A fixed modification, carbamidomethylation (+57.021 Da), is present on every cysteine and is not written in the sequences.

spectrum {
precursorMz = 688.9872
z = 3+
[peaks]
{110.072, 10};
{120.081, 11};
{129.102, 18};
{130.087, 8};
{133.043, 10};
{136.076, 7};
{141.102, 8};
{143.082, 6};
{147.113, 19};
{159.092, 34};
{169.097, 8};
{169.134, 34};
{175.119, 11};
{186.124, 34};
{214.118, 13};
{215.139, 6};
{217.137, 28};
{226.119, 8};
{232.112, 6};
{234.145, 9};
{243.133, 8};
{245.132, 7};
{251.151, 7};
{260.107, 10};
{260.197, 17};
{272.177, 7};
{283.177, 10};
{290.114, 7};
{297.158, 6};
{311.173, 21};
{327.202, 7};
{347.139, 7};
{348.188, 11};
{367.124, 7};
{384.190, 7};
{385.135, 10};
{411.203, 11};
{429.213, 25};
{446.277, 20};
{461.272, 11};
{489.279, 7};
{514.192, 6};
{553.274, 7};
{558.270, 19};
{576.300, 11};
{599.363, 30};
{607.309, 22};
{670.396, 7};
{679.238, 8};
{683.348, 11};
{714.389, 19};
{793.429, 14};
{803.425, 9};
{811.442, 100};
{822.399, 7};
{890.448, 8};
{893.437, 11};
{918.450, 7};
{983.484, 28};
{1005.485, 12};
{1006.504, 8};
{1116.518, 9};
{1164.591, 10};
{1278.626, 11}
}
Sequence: EGDTFM[+15.9949]AQCVVPN[+0.9840]GRPAAK
P(correct): 60%
Annotation:
120.081  F immonium
129.102  y1-18
130.087  y1-17
133.043  C(cam) immonium
147.113  y1
347.139  internal M[+15.9949]AQ
385.135  b4-18
599.363  y6
679.238  b6-18
714.389  y7
811.442  y8

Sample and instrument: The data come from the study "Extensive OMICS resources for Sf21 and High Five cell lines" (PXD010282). The study's record names Spodoptera frugiperda and Trichoplusia ni. The sample: strain: Sf21; material: cells; extract: tryptic peptides, high pH reversed-phase prefractionated; method: MaxQuant Andromeda peak list, HCD FTMS. Proteins were cut into peptides with trypsin. Multiply charged fragments may be listed at their singly charged m/z, since the data were charge-deconvoluted.